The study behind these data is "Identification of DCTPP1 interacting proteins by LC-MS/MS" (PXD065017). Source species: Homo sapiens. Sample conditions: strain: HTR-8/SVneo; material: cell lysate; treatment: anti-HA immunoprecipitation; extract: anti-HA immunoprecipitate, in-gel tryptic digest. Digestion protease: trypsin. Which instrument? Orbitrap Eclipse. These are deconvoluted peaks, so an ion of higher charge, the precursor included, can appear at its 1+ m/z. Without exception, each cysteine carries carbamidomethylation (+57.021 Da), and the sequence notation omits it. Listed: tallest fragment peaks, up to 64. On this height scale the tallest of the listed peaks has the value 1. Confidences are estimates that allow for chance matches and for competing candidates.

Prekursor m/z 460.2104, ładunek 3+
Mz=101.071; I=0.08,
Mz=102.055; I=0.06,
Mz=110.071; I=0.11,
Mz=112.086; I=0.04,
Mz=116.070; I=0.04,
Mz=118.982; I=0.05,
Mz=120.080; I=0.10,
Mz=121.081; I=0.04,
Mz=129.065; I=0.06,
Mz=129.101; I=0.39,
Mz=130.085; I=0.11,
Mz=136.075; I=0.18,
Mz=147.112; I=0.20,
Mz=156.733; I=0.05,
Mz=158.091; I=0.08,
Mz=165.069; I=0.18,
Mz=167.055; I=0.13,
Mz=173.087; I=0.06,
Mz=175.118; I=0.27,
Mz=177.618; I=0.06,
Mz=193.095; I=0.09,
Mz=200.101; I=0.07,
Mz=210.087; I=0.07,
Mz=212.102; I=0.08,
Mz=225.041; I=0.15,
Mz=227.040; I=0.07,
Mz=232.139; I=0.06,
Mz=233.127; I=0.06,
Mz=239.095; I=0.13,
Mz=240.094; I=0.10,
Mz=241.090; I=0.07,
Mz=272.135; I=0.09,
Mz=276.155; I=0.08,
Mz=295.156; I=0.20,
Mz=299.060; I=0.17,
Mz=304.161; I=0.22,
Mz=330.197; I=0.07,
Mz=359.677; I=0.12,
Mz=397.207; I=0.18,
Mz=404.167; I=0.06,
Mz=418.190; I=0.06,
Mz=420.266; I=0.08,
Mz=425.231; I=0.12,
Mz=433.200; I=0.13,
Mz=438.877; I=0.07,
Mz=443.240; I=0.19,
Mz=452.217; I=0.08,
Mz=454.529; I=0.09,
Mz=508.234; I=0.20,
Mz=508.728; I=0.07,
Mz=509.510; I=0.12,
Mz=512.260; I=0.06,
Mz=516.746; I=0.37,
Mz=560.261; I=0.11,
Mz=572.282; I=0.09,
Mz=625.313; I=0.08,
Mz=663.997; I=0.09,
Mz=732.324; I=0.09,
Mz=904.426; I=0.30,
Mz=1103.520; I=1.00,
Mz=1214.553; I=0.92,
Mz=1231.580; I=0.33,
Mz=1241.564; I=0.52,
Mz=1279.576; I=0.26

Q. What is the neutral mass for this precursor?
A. 1377.609 Da, where the mass equals 3 times (m/z − 1.00728).

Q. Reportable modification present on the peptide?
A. Yes - oxidation on M1.

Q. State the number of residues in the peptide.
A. Its length is 10 residues.

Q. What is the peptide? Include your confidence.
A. M[+15.9949]QAQWEREER
Reliability: 99%
Lower-ranked matches: none

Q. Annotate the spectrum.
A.
- imm(Q), 101.071
- imm(E), 102.055
- imm(R-NH3), 112.086
- y1-NH3, 158.091
- y1, 175.118
- int. QA, 200.101
- b2-CH4SO, 212.102
- y4++, 295.156
- y2, 304.161
- y5++, 359.677
- y3, 433.200
- prec-CH4SO+++, 438.877
- prec-NH3+++, 454.529
- y7-NH3++, 508.234
- y7++, 516.746
- y4-NH3, 572.282
- y6, 904.426
- y8, 1103.520
- y9-NH3, 1214.553
- y9, 1231.580

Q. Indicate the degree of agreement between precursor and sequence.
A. The calculated m/z comes out at 460.2105, for an error of -0.1 ppm.

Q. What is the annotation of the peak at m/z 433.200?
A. Peak m/z 433.200 -> y3: the last 3 residues (EER), charge 1+.

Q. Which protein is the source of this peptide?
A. Scaffold attachment factor B1 (SAFB, Q15424), residues 633 to 642.